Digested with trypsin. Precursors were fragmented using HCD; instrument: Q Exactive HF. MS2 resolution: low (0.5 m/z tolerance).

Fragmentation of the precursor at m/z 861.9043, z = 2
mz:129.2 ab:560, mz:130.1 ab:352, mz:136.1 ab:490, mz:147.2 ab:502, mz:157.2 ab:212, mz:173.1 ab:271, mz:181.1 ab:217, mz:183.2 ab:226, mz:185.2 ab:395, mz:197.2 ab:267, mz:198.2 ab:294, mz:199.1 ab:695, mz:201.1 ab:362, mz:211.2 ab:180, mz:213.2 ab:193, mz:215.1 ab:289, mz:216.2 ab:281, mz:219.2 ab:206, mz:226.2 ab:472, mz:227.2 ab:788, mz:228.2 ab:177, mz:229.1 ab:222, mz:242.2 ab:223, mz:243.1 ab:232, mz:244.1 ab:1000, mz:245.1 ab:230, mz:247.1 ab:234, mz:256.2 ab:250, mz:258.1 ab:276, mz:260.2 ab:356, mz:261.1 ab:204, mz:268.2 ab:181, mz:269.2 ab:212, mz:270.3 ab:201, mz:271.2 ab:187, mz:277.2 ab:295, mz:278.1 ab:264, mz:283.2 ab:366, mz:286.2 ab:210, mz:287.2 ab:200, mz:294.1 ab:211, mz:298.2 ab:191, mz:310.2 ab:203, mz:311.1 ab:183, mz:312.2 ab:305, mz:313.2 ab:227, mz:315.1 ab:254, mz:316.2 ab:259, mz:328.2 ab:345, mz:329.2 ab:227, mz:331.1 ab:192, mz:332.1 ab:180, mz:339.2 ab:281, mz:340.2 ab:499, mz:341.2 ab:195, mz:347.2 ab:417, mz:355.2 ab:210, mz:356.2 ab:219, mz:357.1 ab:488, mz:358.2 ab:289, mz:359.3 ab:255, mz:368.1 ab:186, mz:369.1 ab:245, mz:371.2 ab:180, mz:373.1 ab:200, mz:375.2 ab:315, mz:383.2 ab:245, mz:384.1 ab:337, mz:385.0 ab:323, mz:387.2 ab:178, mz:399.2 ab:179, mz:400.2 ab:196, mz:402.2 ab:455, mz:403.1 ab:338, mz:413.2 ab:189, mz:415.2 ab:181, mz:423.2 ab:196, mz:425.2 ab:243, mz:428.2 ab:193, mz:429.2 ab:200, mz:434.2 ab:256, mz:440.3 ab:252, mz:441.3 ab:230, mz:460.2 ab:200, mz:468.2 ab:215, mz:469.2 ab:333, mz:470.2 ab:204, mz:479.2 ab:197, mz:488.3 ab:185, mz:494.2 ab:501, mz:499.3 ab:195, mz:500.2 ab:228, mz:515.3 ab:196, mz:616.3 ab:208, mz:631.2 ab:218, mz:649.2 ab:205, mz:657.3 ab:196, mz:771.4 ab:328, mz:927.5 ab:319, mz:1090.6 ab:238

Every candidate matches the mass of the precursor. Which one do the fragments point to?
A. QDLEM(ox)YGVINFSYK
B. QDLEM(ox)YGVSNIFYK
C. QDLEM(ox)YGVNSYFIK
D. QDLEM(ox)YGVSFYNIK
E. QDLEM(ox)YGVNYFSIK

Best fit: E

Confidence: confident
What each peak is:
| m/z | ion |
|---|---|
| 136.1 | immonium Y |
| 147.2 | y1 |
| 226.2 | b2-18 |
| 242.2 | y2-18 |
| 243.1 | y2-17 |
| 244.1 | b2 |
| 260.2 | y2 |
| 339.2 | b3-18 |
| 340.2 | b3-17 |
| 347.2 | y3 |
| 357.1 | b3 |
| 468.2 | b4-18 |
| 469.2 | b4-17 |
| 494.2 | y4 |
| 616.3 | b5-17 |
| 657.3 | y5 |
| 771.4 | y6 |
| 927.5 | y8 |
| 1090.6 | y9 |